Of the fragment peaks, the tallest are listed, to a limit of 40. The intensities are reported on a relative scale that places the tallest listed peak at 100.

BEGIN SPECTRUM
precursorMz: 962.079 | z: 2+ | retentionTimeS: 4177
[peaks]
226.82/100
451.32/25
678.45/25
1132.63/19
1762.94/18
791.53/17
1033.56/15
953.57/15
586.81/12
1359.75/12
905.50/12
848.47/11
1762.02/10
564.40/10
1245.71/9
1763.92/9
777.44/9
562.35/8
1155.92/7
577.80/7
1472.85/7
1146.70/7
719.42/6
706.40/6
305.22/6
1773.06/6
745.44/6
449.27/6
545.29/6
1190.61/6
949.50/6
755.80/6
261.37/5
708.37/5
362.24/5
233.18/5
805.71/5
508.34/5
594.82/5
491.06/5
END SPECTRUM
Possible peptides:
* [+304.2071]-GSLGSAQQVINLK[+304.2071]	99%
Mods: a TMTpro tag on the N-terminus and a TMTpro tag on K13
Molecular formula: C72[13C]14H149N19[15N]4O25
Monoisotopic mass: 1922.1446 Da
Share of listed intensity explained: 46%
Backbone bonds with an ion: 11 of 12
Species: Bdellovibrio bacteriovorus
Measured neutral mass: 1922.143 Da
Order not fixed by the main ion series: G4-S5
Matched peaks:
- 451.32: y1
- 564.40: y2
- 678.45: y3
- 791.53: y4
- 1146.70: y7
- 362.24: b1
- 449.27: b2
- 562.35: b3
- 706.40: b5
- 777.44: b6
- 905.50: b7
- 1033.56: b8
- 1132.63: b9
- 1245.71: b10
- 1359.75: b11
- 1472.85: b12
- 953.57: parent-NH3++
- 305.22: cleaved tag

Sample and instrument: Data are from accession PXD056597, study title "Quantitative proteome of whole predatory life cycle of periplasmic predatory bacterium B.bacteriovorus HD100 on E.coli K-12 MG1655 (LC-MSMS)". Sample source (organism): Bdellovibrio bacteriovorus HD100. Recorded for this sample: strain: HD100 and K-12 MG1655; material: cell pellet; genotype: wild type; medium: Ca/HEPES buffer. Enzyme: trypsin. The measurements were made on Orbitrap Fusion Lumos.